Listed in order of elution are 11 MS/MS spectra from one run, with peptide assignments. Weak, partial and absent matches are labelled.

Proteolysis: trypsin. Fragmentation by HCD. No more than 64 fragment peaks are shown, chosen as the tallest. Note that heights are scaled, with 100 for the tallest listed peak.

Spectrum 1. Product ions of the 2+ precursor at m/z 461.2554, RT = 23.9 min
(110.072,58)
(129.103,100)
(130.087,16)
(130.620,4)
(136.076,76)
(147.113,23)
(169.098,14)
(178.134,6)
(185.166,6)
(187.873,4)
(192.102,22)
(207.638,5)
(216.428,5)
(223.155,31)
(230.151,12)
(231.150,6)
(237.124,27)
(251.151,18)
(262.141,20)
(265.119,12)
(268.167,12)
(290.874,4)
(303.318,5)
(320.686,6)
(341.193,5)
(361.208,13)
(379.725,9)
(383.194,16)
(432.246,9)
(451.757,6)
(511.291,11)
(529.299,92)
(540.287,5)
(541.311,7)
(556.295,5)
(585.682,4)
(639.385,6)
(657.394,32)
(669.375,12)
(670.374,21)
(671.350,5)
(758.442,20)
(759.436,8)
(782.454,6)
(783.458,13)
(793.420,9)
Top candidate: YTKPAVDK (confident, 99%)
Error: -0.5 ppm
Matched intensity: 65%
Specificity: one end was not made by the enzyme
Labelled peaks: {"y1-H2O": 129.103, "y1-NH3": 130.087, "immonium Y": 136.076, "y1": 147.113, "internal-PA": 169.098, "internal-TK": 230.151, "a2": 237.124, "y2": 262.141, "b2": 265.119, "internal-PAV": 268.167, "y6-NH3^2": 320.686, "y3": 361.208, "y7^2": 379.725, "internal-PAVD": 383.194, "y4": 432.246, "y5-H2O": 511.291, "y5": 529.299, "y6-H2O": 639.385, "y6": 657.394, "y7": 758.442}

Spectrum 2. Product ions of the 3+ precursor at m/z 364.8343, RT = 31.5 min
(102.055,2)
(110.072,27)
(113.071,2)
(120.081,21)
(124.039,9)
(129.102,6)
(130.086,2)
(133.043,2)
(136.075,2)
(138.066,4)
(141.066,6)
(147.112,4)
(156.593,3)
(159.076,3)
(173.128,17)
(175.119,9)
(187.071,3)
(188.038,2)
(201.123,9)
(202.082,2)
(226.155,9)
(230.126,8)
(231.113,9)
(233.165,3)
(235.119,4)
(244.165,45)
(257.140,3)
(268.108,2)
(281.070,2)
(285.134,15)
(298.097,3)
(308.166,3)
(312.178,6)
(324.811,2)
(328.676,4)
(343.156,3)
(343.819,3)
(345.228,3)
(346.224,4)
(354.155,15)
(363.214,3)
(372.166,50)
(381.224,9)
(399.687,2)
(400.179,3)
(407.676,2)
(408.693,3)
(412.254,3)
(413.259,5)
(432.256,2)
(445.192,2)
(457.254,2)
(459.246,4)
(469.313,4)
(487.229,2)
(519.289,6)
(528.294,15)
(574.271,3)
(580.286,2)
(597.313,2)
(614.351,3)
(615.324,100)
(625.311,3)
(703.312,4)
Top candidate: EFC[Carbamidomethyl]HSSGIR (fairly confident, 85%)
Error: -0.7 ppm
Matched intensity: 16%
Specificity: one end was not made by the enzyme
Labelled peaks: {"a1": 102.055, "immonium H": 110.072, "immonium F": 120.081, "immonium C(cam)": 133.043, "y1": 175.119, "y6^2": 328.676, "y3": 345.228, "y7-H2O^2": 399.687, "y7-NH3^2": 400.179, "y7^2": 408.693, "y4": 432.256, "y5": 519.289}

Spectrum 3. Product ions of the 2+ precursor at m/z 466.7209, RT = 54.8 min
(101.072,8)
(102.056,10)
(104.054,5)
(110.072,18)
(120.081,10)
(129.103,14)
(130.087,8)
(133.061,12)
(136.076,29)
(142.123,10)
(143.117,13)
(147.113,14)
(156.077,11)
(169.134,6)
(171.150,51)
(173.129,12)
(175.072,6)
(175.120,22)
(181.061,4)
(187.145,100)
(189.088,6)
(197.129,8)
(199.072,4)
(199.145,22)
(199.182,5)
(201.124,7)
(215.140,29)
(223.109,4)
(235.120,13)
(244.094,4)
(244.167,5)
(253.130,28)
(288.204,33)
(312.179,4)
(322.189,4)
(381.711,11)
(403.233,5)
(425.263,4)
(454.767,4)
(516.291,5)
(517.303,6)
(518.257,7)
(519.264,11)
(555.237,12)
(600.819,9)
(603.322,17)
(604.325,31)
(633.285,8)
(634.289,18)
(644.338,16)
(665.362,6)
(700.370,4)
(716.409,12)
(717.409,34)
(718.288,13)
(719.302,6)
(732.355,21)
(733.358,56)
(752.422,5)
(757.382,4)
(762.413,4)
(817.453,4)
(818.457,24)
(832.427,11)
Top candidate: TLYGMNPH (leaning, 70%)
Labelled peaks: {"immonium M": 104.054, "immonium H": 110.072, "immonium Y": 136.076, "y1": 156.077, "a2": 187.145, "b2-H2O": 197.129, "b2": 215.140, "y2-H2O": 235.120, "y2": 253.130, "y5": 555.237}

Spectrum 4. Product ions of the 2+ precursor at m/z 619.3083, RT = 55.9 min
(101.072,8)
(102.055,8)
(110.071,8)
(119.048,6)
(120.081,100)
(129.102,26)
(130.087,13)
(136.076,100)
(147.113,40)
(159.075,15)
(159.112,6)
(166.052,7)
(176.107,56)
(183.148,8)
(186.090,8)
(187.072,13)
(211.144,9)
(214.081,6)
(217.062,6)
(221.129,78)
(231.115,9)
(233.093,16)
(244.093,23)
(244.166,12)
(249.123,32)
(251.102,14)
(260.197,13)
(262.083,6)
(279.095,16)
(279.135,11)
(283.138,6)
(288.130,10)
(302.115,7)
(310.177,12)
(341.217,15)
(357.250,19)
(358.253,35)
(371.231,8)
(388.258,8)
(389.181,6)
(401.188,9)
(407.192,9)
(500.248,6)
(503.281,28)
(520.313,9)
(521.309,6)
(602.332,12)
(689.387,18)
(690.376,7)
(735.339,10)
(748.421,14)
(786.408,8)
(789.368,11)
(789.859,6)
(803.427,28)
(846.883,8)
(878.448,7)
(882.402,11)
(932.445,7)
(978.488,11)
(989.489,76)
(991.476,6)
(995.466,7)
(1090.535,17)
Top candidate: FTGENSVDQIK (confident, 99%)
Error: +2.8 ppm
Matched intensity: 52%
Specificity: one end was not made by the enzyme
Labelled peaks: {"immonium Q": 101.072, "immonium E": 102.055, "immonium F": 120.081, "y1-H2O": 129.102, "y1-NH3": 130.087, "y1": 147.113, "internal-TG": 159.075, "internal-GE": 187.072, "a2": 221.129, "b2-H2O": 231.115, "internal-EN": 244.093, "b2": 249.123, "y2": 260.197, "b3-H2O": 288.130, "y3-NH3": 371.231, "y3": 388.258, "y4": 503.281, "y6": 689.387, "b7": 735.339, "y7-NH3": 786.408, "y7": 803.427, "y9": 989.489, "y10": 1090.535}

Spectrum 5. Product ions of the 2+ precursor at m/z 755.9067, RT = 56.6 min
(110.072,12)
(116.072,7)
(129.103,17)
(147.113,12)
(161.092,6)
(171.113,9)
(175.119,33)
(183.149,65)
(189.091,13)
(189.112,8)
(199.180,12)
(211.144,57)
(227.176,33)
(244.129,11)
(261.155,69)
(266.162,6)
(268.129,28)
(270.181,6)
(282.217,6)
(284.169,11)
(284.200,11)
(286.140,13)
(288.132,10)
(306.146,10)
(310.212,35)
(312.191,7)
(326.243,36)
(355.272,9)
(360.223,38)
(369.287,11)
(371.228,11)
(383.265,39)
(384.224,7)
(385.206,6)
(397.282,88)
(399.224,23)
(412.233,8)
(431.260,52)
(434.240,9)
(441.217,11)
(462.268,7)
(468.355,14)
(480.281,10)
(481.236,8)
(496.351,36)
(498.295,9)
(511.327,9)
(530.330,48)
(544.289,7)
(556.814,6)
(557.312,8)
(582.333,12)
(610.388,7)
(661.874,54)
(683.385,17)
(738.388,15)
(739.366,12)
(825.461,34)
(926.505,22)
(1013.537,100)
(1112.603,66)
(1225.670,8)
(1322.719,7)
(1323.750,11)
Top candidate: STPIVSTAATGLQHK (fairly confident, 90%)
Error: -10.8 ppm
Matched intensity: 40%
Specificity: one end was not made by the enzyme
Labelled peaks: {"immonium H": 110.072, "y1-H2O": 129.103, "y1": 147.113, "a2": 161.092, "internal-TAA": 244.129, "y2-H2O": 266.162, "b3-H2O": 268.129, "y2": 284.169, "b3": 286.140, "internal-PIV": 310.212, "internal-TPI": 312.191, "a4": 371.228, "b4": 399.224, "y3": 412.233, "b5-H2O": 480.281, "b5": 498.295, "y11^2": 556.814, "y11^2 isotope": 557.312, "y5": 582.333, "y13^2": 661.874, "y6": 683.385, "y8": 825.461, "y9": 926.505, "y10": 1013.537, "y11": 1112.603, "y12": 1225.670, "y13": 1322.719}

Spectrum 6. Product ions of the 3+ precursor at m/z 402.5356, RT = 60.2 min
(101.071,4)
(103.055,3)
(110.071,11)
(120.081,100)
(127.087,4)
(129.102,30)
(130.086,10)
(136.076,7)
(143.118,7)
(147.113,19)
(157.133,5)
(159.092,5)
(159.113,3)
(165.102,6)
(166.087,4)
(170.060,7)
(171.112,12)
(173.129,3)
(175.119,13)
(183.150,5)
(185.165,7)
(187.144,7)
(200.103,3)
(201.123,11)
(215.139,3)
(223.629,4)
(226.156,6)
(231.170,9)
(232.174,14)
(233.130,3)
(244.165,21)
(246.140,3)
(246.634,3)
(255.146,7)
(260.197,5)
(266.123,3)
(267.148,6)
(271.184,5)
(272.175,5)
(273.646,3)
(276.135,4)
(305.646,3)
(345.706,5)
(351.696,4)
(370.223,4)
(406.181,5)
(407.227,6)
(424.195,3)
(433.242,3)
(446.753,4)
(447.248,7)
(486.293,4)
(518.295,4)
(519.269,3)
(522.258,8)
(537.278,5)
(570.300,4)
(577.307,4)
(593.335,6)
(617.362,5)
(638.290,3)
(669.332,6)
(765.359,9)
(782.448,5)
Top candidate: AGHGTLFDYPK (confident, 99%)
Error: -2.2 ppm
Matched intensity: 51%
Specificity: one end was not made by the enzyme
Labelled peaks: {"a2": 101.071, "immonium H": 110.071, "immonium F": 120.081, "y1-H2O": 129.102, "y1-NH3": 130.086, "immonium Y": 136.076, "y1": 147.113, "internal-TL-CO": 187.144, "internal-TL": 215.139, "y2-H2O": 226.156, "y2": 244.165, "b3": 266.123, "b5-H2O": 406.181, "y3": 407.227, "b5": 424.195, "b6-H2O": 519.269, "y4": 522.258, "b6": 537.278, "y5": 669.332}

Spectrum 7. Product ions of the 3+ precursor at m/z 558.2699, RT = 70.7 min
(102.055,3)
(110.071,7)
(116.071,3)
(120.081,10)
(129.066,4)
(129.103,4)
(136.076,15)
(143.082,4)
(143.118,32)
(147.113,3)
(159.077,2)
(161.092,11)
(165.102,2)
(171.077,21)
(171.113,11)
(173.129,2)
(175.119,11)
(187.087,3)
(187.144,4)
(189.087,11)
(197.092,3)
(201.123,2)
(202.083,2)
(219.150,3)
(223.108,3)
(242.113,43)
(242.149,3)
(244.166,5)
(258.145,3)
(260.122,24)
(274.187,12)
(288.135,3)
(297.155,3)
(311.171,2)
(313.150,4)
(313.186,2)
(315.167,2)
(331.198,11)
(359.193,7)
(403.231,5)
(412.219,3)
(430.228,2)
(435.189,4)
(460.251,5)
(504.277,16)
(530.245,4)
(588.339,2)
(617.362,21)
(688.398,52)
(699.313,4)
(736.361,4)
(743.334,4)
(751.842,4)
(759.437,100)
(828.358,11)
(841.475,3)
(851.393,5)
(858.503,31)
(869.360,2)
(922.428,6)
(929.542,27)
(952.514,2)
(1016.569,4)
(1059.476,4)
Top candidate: GINSIEHADFEGVER (fairly confident, 95%)
Error: +1.6 ppm
Matched intensity: 18%
Specificity: one end was not made by the enzyme
Labelled peaks: {"immonium E": 102.055, "immonium H": 110.071, "immonium F": 120.081, "a2": 143.118, "b2": 171.113, "y1": 175.119, "y3": 403.231, "y4": 460.251, "y9^2": 530.245, "y6": 736.361, "y13-NH3^2": 743.334, "y13^2": 751.842, "y7": 851.393, "y8": 922.428, "y9": 1059.476}

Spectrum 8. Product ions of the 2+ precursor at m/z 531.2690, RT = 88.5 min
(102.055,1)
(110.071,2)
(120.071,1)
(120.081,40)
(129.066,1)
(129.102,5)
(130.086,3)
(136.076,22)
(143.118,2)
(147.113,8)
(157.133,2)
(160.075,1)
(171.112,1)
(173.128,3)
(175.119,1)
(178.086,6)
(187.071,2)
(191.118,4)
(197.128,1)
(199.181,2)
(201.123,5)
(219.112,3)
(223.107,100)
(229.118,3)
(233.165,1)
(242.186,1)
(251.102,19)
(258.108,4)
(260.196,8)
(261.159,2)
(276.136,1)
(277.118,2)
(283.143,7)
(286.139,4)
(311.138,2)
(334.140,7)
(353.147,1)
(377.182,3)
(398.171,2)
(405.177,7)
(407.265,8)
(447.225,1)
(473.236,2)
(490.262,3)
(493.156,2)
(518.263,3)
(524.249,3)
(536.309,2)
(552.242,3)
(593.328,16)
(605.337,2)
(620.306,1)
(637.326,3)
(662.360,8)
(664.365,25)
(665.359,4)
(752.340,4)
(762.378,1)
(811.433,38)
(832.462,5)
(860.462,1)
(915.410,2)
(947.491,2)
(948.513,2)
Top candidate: SYFAGEFLK (confident, 99%)
Error: +0.5 ppm
Matched intensity: 79%
Specificity: one end was not made by the enzyme
Labelled peaks: {"immonium E": 102.055, "immonium F": 120.081, "internal-AG": 129.066, "y1-H2O": 129.102, "y1-NH3": 130.086, "immonium Y": 136.076, "y1": 147.113, "internal-GE": 187.071, "internal-FA-CO": 191.118, "internal-FA": 219.112, "a2": 223.107, "internal-FL-CO": 233.165, "y2-H2O": 242.186, "b2": 251.102, "internal-AGE": 258.108, "y2": 260.196, "internal-FL": 261.159, "internal-FAG": 276.136, "internal-EF": 277.118, "internal-YF-CO": 283.143, "internal-YF": 311.138, "internal-GEF": 334.140, "b3": 398.171, "internal-FAGE": 405.177, "y3": 407.265, "internal-GEFL": 447.225, "y4": 536.309, "y5": 593.328, "y6": 664.365, "y7": 811.433}

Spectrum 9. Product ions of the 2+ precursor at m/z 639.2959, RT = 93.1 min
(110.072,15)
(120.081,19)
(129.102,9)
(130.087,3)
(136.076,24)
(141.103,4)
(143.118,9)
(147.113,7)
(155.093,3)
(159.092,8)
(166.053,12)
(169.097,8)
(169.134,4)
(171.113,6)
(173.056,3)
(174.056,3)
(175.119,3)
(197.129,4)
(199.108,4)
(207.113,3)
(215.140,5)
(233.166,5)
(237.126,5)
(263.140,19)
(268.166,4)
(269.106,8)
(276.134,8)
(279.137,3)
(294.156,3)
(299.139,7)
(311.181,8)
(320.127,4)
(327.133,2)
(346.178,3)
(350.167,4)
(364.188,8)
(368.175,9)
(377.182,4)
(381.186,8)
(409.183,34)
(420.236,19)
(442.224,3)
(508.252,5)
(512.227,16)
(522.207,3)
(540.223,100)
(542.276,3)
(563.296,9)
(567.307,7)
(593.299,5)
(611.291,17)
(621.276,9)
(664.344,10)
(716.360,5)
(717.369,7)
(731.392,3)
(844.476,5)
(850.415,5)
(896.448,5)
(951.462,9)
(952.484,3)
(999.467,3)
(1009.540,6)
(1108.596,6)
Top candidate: YYTWAAEAFR (leaning, 65%)
Labelled peaks: {"immonium F": 120.081, "immonium Y": 136.076, "immonium W": 159.092, "y1": 175.119, "a2": 299.139, "b2": 327.133, "y5": 593.299, "y6": 664.344, "y7": 850.415, "y8": 951.462}

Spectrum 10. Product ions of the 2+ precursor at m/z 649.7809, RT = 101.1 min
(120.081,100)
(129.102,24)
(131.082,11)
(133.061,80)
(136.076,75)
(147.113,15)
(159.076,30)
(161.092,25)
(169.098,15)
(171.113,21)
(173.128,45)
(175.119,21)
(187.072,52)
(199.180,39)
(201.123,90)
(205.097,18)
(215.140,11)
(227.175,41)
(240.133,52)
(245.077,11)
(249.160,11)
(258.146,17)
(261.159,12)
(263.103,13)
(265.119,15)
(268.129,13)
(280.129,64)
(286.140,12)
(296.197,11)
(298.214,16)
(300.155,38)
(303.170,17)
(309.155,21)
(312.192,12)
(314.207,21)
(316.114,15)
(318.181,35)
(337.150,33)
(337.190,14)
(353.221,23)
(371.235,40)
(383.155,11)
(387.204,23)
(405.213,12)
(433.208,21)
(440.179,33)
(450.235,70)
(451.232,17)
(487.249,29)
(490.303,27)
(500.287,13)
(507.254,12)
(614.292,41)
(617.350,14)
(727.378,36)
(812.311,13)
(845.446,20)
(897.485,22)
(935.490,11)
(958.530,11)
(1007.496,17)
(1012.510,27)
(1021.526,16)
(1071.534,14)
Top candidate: ADEFDSFPAASAA (tentative, 50%)
Labelled peaks: {"immonium F": 120.081, "a2": 159.076, "y2": 161.092, "b2": 187.072, "b3": 316.114, "y6": 487.249, "b7": 812.311}

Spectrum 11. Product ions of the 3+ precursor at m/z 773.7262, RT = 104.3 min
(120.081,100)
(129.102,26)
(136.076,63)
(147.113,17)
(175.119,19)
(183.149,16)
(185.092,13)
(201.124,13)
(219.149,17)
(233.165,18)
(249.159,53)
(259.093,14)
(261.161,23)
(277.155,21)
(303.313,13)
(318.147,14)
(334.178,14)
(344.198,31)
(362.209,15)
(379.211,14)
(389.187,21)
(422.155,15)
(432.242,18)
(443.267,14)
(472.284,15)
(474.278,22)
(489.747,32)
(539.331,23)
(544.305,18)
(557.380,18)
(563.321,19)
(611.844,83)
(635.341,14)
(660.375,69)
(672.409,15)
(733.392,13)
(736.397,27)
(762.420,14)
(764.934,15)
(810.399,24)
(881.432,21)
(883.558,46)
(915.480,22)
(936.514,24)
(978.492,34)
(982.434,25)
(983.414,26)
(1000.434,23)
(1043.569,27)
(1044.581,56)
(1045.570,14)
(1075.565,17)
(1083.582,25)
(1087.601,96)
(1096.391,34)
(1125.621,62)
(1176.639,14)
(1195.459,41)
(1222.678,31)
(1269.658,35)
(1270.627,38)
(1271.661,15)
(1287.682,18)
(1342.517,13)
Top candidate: QHLYDDIDPPPLNEDGLIVR (fairly confident, 90%)
Error: +1.1 ppm
Matched intensity: 28%
Specificity: one end was not made by the enzyme
Labelled peaks: {"immonium Y": 136.076, "y1": 175.119, "b3": 379.211, "y5": 557.380, "y10^2": 563.321, "y11^2": 611.844, "y12^2": 660.375, "y6": 672.409, "y8": 915.480, "b8-H2O": 982.434, "b8-NH3": 983.414, "b8": 1000.434, "y10": 1125.621, "y11": 1222.678}